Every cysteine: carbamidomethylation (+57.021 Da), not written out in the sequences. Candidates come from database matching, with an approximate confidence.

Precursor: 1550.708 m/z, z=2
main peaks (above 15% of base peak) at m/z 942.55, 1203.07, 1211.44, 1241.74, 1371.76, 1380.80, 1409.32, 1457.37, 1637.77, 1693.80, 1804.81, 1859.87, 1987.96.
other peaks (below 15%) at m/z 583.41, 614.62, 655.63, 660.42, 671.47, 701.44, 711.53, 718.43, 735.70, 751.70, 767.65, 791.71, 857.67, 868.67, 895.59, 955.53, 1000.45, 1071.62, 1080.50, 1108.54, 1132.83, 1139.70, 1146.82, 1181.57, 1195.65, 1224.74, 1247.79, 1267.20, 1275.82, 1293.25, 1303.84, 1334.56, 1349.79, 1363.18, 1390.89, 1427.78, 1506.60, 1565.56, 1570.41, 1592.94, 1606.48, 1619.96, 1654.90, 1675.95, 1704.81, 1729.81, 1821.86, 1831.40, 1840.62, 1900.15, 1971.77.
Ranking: unknown

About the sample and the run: The biological source of the sample is Homo sapiens. Conditions of this sample: material: fallopian tube (proximal); clinical group: healthy; extract: ECM-enriched fraction. The proteins had been digested by trypsin. Measured on Q Exactive. Fragment tolerance: 0.5 m/z.